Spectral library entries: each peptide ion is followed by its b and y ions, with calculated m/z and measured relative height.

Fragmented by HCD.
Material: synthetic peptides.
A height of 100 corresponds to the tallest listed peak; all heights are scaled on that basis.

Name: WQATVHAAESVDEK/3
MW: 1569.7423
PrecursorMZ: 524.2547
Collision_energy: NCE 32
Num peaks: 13
147.11 80 y1
276.16 84 y2
315.15 20 b2
391.18 30 y3
493.23 92 y9 2+
542.77 18 y10 2+
577.28 31 y5
593.29 24 y11 2+
628.81 69 y12 2+
706.33 19 y6
777.36 56 y7
848.40 100 y8
985.46 50 y9

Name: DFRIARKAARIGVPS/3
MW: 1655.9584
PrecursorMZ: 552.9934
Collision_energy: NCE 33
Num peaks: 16
106.05 15 y1
203.10 100 y2
263.10 2 b2
380.22 21 b6 2+
419.20 4 b3
444.26 3 b7 2+
449.78 2 y9 2+
527.83 3 y10 2+
563.35 6 y11 2+
603.32 2 b5
619.89 18 y12 2+
678.40 1 b12 2+
699.41 3 y7
727.94 3 b13 2+
770.45 6 y8
898.55 11 y9

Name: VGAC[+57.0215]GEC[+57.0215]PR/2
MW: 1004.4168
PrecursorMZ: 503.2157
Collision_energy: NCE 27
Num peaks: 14
157.10 43 b2
175.12 5 y1
228.13 22 b3
272.17 22 y2
388.16 11 b4
389.65 76 y6 2+
425.17 44 y7 2+
432.20 23 y3
453.68 36 y8 2+
561.24 14 y4
618.27 100 y5
778.30 70 y6
849.33 20 y7
906.36 71 y8

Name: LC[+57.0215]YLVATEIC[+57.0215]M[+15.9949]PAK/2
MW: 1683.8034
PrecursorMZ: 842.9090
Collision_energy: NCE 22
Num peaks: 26
147.11 4 y1
218.15 1 y2
274.12 32 b2
315.20 20 y3
437.19 44 b3
462.24 9 y4
550.27 34 b4
568.28 1 y10 2+
622.27 21 y5
649.34 35 b5
706.35 7 y12 2+
720.37 19 b6
735.35 23 y6
786.37 4 y13 2+
821.42 6 b7
864.40 22 y7
950.47 8 b8
965.44 50 y8
1036.48 100 y9
1063.55 6 b9
1135.55 49 y10
1223.58 3 b10
1248.63 18 y11
1370.62 5 b11
1411.70 24 y12
1538.71 2 b13

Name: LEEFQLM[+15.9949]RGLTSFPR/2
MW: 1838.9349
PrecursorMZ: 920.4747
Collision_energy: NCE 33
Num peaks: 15
175.12 21 y1
243.13 67 b2
272.17 67 y2
372.18 59 b3
419.24 14 y3
467.27 15 y8 2+
506.27 37 y4
519.24 20 b4
607.32 19 y5
647.30 37 b5
734.89 16 y12 2+
760.39 14 b6
777.43 100 y7
799.41 39 y13 2+
1568.78 12 b13

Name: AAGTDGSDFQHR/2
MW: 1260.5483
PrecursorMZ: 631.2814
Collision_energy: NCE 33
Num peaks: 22
143.08 42 b2
175.12 34 y1
200.10 24 b3
301.15 14 b4
312.18 36 y2
395.19 3 y6 2+
416.18 11 b5
423.70 32 y7 2+
440.24 21 y3
481.21 29 y8 2+
531.73 29 y9 2+
560.24 70 y10 2+
587.30 48 y4
595.76 30 y11 2+
675.26 2 b8
702.33 31 y5
789.36 30 y6
846.39 100 y7
961.41 90 y8
1062.46 14 y9
1119.48 41 y10
1190.52 3 y11

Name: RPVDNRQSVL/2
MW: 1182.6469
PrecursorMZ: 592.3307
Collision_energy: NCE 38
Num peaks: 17
132.10 7 y1
231.17 7 y2
254.16 5 b2
353.23 13 b3
369.70 23 b6 2+
433.73 5 b7 2+
468.26 82 b4
477.25 14 b8 2+
514.28 4 y9 2+
526.78 14 b9 2+
582.30 16 b5
602.36 4 y5
716.40 100 y6
738.40 6 b6
831.43 16 y7
930.50 15 y8
1027.55 70 y9

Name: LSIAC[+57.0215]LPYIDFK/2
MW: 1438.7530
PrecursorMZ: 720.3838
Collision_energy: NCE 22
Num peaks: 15
147.11 17 y1
201.12 41 b2
294.18 22 y2
314.21 18 b3
385.24 38 b4
409.21 21 y3
545.28 9 b5
620.33 51 y10 2+
658.36 46 b6
663.84 15 y11 2+
685.36 14 y5
782.41 100 y6
895.49 42 y7
1055.52 58 y8
1126.56 66 y9

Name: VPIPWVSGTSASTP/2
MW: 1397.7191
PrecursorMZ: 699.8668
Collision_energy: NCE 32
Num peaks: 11
116.07 100 y1
197.13 19 b2
217.12 24 y2
310.21 14 b3
593.34 13 b5
692.41 18 b6
779.45 6 b7
836.47 8 b8
937.51 7 b9
1024.55 8 b10
1095.58 7 b11

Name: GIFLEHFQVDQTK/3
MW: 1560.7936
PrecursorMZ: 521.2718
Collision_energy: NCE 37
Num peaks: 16
147.11 49 y1
171.11 53 b2
248.16 67 y2
318.18 14 b3
376.22 35 y3
491.25 64 y4
501.75 94 y8 2+
566.28 20 y9 2+
590.31 51 y5
622.82 29 y10 2+
696.35 34 y11 2+
697.37 11 b6
718.37 47 y6
865.44 100 y7
1002.50 27 y8
1131.54 15 y9

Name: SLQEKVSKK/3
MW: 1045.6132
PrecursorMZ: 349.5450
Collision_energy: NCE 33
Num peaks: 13
147.11 100 y1
201.12 18 b2
275.21 24 y2
295.21 8 y5 2+
359.73 4 y6 2+
362.24 70 y3
423.76 9 y7 2+
461.31 53 y4
480.30 12 y8 2+
589.40 27 y5
685.39 3 b6
718.45 30 y6
846.50 8 y7